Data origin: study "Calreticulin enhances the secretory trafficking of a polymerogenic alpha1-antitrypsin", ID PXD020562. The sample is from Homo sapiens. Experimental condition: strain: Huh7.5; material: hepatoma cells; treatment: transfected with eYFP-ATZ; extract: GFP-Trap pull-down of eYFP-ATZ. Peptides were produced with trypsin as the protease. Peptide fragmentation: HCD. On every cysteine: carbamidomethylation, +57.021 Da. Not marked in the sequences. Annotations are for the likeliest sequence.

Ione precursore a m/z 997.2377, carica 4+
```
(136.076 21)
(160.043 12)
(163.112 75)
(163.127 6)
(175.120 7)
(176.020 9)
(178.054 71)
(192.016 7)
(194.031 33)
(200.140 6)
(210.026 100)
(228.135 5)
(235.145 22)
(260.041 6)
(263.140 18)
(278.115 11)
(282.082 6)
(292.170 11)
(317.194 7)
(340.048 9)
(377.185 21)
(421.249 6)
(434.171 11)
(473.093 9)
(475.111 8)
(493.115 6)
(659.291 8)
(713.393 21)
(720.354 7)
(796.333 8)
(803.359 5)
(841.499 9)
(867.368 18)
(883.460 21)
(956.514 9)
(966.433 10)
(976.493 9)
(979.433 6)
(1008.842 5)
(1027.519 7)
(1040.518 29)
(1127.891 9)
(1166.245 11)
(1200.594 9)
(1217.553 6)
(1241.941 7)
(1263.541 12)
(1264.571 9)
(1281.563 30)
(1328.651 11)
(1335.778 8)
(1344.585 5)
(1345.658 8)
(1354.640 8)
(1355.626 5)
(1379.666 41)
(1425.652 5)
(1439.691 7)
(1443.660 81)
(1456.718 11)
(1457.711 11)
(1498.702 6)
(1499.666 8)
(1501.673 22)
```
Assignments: 175.12 y1 +R; 317.19 y3 +AA; 713.39 y7; 841.50 y8 +K; 421.25 y8^2+; 956.51 y9 +D; 1200.59 y11 +ED; 1328.65 y12 +Q; 1456.72 y13 +Q; 883.46 y16^2+ +PLV; 976.49 y18^2+ +GE; 1040.52 y29^3+; 263.14 b2 +VY; 377.19 b3 +N; 1457.71 b26^2+; 1439.69 y13-17; 235.15 a2; 136.08 immonium Y
Suggested sequence: VYNLDFNPPHVHGIDDVTGEPLVQQEDDKPEAVAAR as its M+1 isotope - fair, 75%; else VYNLDFN(deam)PPHVHGIDDVTGEPLVQQEDDKPEAVAAR - speculative, 10%
Protein match: Adenylate kinase 4, mitochondrial (AK4, P27144)